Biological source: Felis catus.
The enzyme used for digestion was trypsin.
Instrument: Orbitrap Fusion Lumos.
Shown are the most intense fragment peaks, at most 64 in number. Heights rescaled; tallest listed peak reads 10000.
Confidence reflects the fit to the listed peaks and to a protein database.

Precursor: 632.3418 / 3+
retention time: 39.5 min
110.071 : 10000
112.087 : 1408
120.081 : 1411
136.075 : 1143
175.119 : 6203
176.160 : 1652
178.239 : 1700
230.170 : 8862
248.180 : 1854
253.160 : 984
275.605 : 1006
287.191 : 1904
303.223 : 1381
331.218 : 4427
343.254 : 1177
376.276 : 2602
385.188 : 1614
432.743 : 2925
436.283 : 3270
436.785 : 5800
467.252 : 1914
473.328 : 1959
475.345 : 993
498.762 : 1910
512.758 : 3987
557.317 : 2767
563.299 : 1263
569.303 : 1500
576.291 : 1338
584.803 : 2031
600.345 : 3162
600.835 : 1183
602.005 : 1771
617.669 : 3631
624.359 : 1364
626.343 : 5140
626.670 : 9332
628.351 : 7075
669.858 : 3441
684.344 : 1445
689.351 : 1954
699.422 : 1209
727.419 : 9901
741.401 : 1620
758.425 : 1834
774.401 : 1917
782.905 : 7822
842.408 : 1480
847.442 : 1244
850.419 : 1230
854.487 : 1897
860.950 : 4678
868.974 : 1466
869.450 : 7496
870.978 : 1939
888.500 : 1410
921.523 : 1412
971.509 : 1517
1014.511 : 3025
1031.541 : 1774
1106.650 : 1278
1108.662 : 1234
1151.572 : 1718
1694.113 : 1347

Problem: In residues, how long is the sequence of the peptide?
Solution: The peptide is 14 residues long.

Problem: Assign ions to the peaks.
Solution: 110.07 -> Imm-H | 727.42 -> b5 | 626.67 -> precursor-NH3+++ | 230.17 -> intact tag | 782.91 -> b12++ | 628.35 -> b4 | 175.12 -> y1 | 626.34 -> precursor-H2O+++ | 860.95 -> b13++ | 331.22 -> b1 | 512.76 -> b7++ | 669.86 -> y11++ | 1014.51 -> y8-NH3 | 432.74 -> b6++ | 557.32 -> b3 | 584.80 -> y9++ | 854.49 -> y7-NH3 | 758.43 -> y6 | 1031.54 -> y8 | 1151.57 -> y9-NH3 | 741.40 -> y6-NH3 | 569.30 -> b8++ | 112.09 -> Imm-R-NH3 | 303.22 -> a1 | 576.29 -> y9-NH3++ | 699.42 -> a5

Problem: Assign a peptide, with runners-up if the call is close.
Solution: [+229.1629]-TPEAVHC[+57.0215]LLEQGRR
Assignment confidence: secure, 99%

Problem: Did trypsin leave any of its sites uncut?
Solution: The count is 1, after R13.

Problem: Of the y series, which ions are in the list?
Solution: y1, y6, y8, y9 and y11.

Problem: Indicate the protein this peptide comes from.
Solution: Fatty acid synthase (FASN, A0ABI7YDG3), residues 583 to 596.

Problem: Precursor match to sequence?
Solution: Expected m/z 632.3421; deviation -0.5 ppm.